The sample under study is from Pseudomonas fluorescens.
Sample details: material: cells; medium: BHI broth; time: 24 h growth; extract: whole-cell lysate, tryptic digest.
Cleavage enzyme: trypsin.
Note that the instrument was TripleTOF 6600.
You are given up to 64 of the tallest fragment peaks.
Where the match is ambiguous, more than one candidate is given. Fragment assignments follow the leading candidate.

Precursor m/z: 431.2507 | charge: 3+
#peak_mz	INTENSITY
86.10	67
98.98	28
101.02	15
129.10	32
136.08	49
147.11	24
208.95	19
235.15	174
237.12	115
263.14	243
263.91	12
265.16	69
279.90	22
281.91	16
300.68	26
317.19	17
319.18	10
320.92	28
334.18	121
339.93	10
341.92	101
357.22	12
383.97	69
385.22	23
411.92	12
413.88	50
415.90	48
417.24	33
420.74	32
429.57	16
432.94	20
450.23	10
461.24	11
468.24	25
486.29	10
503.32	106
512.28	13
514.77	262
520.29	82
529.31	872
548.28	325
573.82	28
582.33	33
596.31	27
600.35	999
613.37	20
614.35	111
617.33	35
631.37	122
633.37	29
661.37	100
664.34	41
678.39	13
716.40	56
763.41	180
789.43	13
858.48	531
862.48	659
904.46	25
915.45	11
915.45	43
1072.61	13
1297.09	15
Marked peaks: 86.10: immonium L/I, 136.08: immonium Y, 147.11: y1, 357.22: a3, 385.22: b3, 486.29: y4-NH3, 503.32: y4, 520.29: a4, 548.28: b4, 613.37: y5-H2O, 614.35: y5-NH3, 631.37: y5, 661.37: b5, 789.43: b6, 904.46: b7
Match: VREYLQDKLK
How sure: almost certain
Modified residues: none
Formula: C58H98N16O17
Monoisotopic mass: 1290.7296 Da
Matched intensity: 17%
Backbone bonds with an ion: 6 of 9
Species: Pseudomonas fluorescens